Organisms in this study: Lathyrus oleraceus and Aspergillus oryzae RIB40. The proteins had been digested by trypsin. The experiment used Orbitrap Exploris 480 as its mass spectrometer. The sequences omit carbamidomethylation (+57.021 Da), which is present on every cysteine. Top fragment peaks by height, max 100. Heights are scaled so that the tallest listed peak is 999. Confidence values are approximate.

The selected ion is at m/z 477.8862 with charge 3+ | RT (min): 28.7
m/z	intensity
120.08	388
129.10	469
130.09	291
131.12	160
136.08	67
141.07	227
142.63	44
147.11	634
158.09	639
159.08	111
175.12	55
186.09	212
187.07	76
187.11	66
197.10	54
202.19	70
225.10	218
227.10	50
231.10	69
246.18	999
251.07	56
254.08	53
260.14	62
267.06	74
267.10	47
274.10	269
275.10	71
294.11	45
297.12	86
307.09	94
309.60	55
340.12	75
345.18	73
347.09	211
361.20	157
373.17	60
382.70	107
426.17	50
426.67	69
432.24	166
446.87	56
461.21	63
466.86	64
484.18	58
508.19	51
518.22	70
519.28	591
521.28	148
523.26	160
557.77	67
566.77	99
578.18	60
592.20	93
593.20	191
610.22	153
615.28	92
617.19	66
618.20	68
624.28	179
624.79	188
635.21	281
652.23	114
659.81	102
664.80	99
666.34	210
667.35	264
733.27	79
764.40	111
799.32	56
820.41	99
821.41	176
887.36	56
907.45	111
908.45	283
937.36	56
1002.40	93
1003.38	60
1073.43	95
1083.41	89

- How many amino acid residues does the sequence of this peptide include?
  The peptide has 14 residues.

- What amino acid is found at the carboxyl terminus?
  Lysine (K).

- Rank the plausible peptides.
  NADSHSGPFSADVK
P(correct): 0.99

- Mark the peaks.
  246.18 y2
158.09 a2
147.11 y1
519.28 y5
129.10 y1-18
120.08 imm F
130.09 y1-17
141.07 int SA-18
225.10 int SH
186.09 b2
666.34 y6
432.24 y4
361.20 y3
652.23 b7-17
159.08 int SA
907.45 y9
820.41 y8
615.28 y12-17(2+)
187.07 int AD
340.12 int DSH
518.22 int PFSAD
557.77 y11-17(2+)
260.14 y5(2+)
197.10 int SH-28

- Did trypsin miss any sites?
  There are none.

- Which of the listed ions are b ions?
  b2.

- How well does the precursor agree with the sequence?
  The deviation from the calculated m/z of 477.8882 is -4.1 ppm.

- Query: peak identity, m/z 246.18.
  The peak at m/z 246.18 comes from y2, that is, the last 2 residues (VK), charge 1+.